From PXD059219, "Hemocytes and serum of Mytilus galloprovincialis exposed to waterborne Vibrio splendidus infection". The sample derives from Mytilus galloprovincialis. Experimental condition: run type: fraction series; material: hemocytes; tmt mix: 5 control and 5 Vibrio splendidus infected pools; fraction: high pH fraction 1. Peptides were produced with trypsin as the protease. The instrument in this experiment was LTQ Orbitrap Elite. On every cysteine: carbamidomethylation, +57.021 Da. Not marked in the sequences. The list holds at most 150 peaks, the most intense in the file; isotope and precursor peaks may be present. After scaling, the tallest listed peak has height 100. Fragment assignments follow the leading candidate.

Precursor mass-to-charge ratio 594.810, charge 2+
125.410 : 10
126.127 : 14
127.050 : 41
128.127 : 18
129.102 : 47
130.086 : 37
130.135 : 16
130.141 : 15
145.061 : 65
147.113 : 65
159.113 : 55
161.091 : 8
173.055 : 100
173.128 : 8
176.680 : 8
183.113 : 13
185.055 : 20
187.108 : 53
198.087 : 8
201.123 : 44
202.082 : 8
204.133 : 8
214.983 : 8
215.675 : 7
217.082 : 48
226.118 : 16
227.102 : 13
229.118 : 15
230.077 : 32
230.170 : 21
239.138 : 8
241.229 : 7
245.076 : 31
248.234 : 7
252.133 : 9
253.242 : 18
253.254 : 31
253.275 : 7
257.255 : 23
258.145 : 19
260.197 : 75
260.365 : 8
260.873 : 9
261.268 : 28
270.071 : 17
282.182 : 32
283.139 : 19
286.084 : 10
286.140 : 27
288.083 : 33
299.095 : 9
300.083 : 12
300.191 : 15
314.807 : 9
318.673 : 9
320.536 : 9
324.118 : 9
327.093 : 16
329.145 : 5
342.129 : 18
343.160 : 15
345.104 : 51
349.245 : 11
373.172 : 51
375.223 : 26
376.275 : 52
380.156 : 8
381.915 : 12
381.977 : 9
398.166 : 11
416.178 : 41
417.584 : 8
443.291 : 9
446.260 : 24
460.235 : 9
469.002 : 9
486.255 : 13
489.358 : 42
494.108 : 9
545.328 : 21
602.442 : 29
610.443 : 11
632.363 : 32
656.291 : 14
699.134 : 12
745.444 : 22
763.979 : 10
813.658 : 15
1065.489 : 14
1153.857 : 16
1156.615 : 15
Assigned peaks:
| m/z | ion |
|---|---|
| 129.102 | y1-H2O |
| 130.086 | y1-NH3 |
| 145.061 | a2 |
| 147.113 | y1 |
| 173.055 | b2 |
| 230.077 | internal GDG |
| 258.145 | internal SVA |
| 260.197 | y2 |
| 270.071 | b3-H2O |
| 282.182 | internal VIS-H2O |
| 286.140 | internal VAD |
| 288.083 | b3 |
| 300.191 | internal VIS |
| 327.093 | b4-H2O |
| 329.145 | internal GDGV |
| 345.104 | b4 |
| 373.172 | internal SVAD |
| 375.223 | y3 |
| 446.260 | y4 |
| 545.328 | y5 |
| 632.363 | y6 |
| 745.444 | y7 |
Ranking:
- N(deam)GDGVISVADLK: 98%
Modifications: deamidation on N1; Theoretical neutral mass: 1187.6034 Da; Protein match: EF-hand domain-containing protein (MGAL_10B017415, A0A8B6ELY9); Protein's organism: Mytilus galloprovincialis; Neutral mass: 1187.605 Da; Residues whose order the peaks leave open: N1-G2